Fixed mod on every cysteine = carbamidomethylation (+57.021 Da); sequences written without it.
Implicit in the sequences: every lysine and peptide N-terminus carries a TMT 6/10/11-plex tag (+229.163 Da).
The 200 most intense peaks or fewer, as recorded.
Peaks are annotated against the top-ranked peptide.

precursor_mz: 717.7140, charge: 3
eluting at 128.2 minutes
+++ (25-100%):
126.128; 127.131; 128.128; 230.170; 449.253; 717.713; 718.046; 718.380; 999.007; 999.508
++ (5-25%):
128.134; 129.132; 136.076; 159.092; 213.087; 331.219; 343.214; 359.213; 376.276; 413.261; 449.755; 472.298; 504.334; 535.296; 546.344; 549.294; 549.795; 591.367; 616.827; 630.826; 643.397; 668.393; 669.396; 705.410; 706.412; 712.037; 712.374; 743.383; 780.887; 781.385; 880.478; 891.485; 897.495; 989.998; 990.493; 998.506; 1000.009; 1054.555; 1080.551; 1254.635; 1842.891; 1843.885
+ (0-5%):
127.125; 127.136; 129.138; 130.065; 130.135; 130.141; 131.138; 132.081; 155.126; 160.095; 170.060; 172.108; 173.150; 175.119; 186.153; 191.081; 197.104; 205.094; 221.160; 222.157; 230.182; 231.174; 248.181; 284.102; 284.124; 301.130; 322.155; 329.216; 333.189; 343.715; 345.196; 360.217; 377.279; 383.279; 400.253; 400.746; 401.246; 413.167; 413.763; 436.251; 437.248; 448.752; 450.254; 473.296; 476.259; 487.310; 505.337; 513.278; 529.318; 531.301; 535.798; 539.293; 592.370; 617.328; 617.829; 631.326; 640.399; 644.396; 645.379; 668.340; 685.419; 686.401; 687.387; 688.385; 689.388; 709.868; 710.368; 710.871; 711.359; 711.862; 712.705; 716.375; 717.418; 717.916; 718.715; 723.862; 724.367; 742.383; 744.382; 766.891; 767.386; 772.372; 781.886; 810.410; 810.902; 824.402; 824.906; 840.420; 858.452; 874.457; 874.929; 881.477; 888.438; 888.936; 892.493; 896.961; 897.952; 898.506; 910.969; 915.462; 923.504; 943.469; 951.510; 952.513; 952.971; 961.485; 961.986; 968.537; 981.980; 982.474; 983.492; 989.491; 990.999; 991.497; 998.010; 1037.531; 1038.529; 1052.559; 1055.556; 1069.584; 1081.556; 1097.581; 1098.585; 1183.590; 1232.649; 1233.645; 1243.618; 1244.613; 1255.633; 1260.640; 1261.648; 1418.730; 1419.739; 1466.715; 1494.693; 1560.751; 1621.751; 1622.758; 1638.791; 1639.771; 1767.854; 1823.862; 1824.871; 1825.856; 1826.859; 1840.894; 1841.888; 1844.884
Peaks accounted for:
376.276  y1 +K
504.334  y2 +Q
591.367  y3 +S
705.410  y4 +N
891.485  y5 +W
1054.555  y6 +Y
1183.590  y7 +E
1254.635  y8 +A
1466.715  y10 +PD
840.420  y12++ +GR
896.961  y13++ +L
359.213  b1 +E
472.298  b2 +L
529.318  b3 +G
685.419  b4 +R
343.214  b4++
897.495  b6 +PD
449.253  b6++
968.537  b7 +A
1097.581  b8 +E
549.294  b8++
1260.640  b9 +Y
630.826  b9++
723.862  b10++ +W
1560.751  b11 +N
780.887  b11++
824.402  b12++ +S
888.438  b13++ +Q
487.310  y2-NH3
688.385  y4-NH3
874.457  y5-NH3
437.248  y5-H2O++
1037.531  y6-NH3
668.393  b4-NH3
880.478  b6-NH3
951.510  b7-NH3
476.259  b7-NH3++
1080.551  b8-NH3
1243.618  b9-NH3
772.372  b11-NH3++
331.219  a1
1069.584  a8
1232.649  a9
712.037  precursor-NH3+++
717.713  precursor+++
213.087  int PD
284.124  int PDA
301.130  int WN
413.167  int PDAE
136.076  Y immonium
159.092  W immonium
230.170  tag ion
126.128  tag reporter
127.125  tag reporter
127.131  tag reporter
127.136  tag reporter
128.128  tag reporter
128.134  tag reporter
129.132  tag reporter
129.138  tag reporter
130.135  tag reporter
130.141  tag reporter
131.138  tag reporter
160.095  W immonium 13C
231.174  tag ion 13C
343.715  b4++ 13C
360.217  b1 13C
377.279  y1 13C
449.755  b6++ 13C
450.254  b6++ 13C2
505.337  y2 13C
549.795  b8++ 13C
592.370  y3 13C
631.326  b9++ 13C
669.396  b4-NH3 13C
689.388  y4-NH3 13C
706.412  y4 13C
712.374  precursor-NH3+++ 13C
712.705  precursor-NH3+++ 13C2
718.046  precursor+++ 13C
718.380  precursor+++ 13C2
718.715  precursor+++ 13C3
724.367  b10++ 13C
781.385  b11++ 13C
781.886  b11++ 13C2
824.906  b12++ 13C
881.477  b6-NH3 13C
888.936  b13++ 13C
892.493  y5 13C
898.506  b6 13C
952.513  b7-NH3 13C
1038.529  y6-NH3 13C
1055.556  y6 13C
1081.556  b8-NH3 13C
1098.585  b8 13C
1233.645  a9 13C
1244.613  b9-NH3 13C
1255.633  y8 13C
1261.648  b9 13C
Best hit: ELGRPDAEYWNSQK - 0.99
Modified residues: only the fixed ones
Calculated monoisotopic mass: 2150.1162 Da
Precursor error: +1.8 ppm
Share of listed intensity explained: 73%
Cleavages seen: 12 of 13
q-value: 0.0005
Residues whose order the peaks leave open: P5-D6

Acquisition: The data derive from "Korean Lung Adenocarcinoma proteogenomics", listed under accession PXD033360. Origin (species): Homo sapiens. Sample details: material: lung tissue; clinical group: never-smoker lung adenocarcinoma without EGFR or ALK alteration; extract: tryptic peptides, high-pH reversed-phase fraction, global proteome; fraction: 12. Proteolysis was carried out with trypsin. Recorded with HCD fragmentation (instrument: Q Exactive).